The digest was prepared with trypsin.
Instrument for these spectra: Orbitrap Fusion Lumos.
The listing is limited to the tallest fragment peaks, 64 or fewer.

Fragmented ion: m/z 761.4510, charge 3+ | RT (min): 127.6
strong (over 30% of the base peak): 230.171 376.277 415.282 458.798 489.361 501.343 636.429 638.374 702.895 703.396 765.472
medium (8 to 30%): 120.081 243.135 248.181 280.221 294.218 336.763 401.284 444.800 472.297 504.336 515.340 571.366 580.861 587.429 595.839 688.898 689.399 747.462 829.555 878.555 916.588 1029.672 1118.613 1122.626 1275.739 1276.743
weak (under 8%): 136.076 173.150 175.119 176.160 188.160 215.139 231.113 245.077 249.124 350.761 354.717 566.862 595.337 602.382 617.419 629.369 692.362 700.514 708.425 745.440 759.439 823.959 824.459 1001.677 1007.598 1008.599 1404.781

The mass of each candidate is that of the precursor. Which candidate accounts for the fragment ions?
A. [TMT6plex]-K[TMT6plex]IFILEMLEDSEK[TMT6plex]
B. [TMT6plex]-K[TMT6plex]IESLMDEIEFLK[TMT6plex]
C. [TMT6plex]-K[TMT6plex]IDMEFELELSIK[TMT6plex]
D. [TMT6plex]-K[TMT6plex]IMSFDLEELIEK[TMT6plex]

B, sequence [TMT6plex]-K[TMT6plex]IESLMDEIEFLK[TMT6plex]. Number of matched b and y ions: 5 for A, 24 for B, 6 for C and 5 for D.

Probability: 99%
Assignments: immonium F (120.081), int. IE-CO (215.139), tag ion (230.171), int. IE (243.135), int. DE (245.077), b1²⁺ (294.218), b2²⁺ (350.761), y1 (376.277), b3²⁺ (415.282), b4²⁺ (458.798), y2 (489.361), b5²⁺ (515.340), b6²⁺ (580.861), b1 (587.429), b7-H2O²⁺ (629.369), y3 (636.429), b7²⁺ (638.374), b2 (700.514), b8²⁺ (702.895), b8²⁺+i (703.396), y4-H2O (747.462), b9²⁺ (759.439), y4 (765.472), b10²⁺ (823.959), b10²⁺+i (824.459), b3 (829.555), y5 (878.555), b4 (916.588), a5 (1001.677), y6 (1007.598), y6+i (1008.599), b5 (1029.672), y7 (1122.626), b7 (1275.739), b7+i (1276.743), b8 (1404.781)